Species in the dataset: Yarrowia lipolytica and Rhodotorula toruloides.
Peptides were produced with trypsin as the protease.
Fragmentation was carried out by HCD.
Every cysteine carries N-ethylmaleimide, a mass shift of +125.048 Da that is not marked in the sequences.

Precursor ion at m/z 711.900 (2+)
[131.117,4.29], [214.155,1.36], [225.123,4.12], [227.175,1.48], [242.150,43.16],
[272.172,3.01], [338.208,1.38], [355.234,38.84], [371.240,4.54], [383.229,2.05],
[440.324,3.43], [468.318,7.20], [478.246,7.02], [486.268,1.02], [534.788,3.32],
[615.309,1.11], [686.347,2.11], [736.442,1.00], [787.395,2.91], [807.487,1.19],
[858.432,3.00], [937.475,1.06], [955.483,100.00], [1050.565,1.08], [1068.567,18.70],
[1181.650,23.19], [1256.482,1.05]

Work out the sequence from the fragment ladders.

The precursor, m/z 711.900 with charge state 2+, has neutral mass 1421.785 Da.

From a start of water plus a proton (19.018), the y ions read from the C-terminal end:
y2 272.172: +253.154 = possibly P + R
y3 371.240: +99.068 = V
y4 486.268: +115.028 = D
y5 615.309: +129.041 = E
y6 686.347: +71.038 = A
y7 787.395: +101.048 = T
y8 858.432: +71.037 = A
y9 955.483: +97.051 = P
y10 1068.567: +113.084 = L/I
y11 1181.650: +113.083 = L/I
Final y -> MH+: 241.14 = possibly L/I + Q

b series from the N-terminal end, starting value H+ (1.007):
b2 242.150: +241.143 = possibly L/I + Q
b3 355.234: +113.084 = L/I
b4 468.318: +113.084 = L/I

Putting the steps together: {241.143}LLPATAEDV{253.154}. This is not a full sequence. L = Leu or Ile.

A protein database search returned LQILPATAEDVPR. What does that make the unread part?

Gap 241.143 -> LQ (241.143)
Gap 253.154 -> PR (253.154)
Total: 1421.788 Da calculated, 1421.785 Da from the precursor.

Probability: 0.99
Fragment matches: {"214.16": "a2", "225.12": "b2-NH3", "227.18": "int IL", "242.15": "b2", "272.17": "y2", "338.21": "b3-NH3", "355.23": "b3", "371.24": "y3", "383.23": "int LPAT", "440.32": "a4", "468.32": "b4", "478.25": "y9 2+", "486.27": "y4", "534.79": "y10 2+", "615.31": "y5", "686.35": "y6", "787.40": "y7", "858.43": "y8", "937.48": "y9-H2O", "955.48": "y9", "1050.57": "y10-H2O", "1068.57": "y10", "1181.65": "y11"}